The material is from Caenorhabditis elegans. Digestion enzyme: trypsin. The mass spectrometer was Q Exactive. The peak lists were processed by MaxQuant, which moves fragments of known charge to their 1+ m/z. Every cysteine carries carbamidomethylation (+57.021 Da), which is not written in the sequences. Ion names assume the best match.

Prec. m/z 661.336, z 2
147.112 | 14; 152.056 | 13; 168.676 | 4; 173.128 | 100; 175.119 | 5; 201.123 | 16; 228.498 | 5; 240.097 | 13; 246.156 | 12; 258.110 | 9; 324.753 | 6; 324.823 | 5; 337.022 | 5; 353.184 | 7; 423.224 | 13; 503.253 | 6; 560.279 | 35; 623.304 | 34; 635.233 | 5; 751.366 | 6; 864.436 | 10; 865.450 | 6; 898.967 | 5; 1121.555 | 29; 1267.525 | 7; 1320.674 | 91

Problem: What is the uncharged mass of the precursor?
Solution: Computed: 1320.657 Da. Method: (m/z − 1.00728) × 2.

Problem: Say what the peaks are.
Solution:
- 147.112: y1
- 173.128: a2
- 201.123: b2
- 240.097: internal EQ-H2O
- 258.110: internal EQ
- 423.224: y3
- 623.304: y5
- 751.366: y6
- 864.436: y7
- 1121.555: y9

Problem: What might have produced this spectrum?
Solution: SIEQIQAEFEK
Reliability: secure, 99%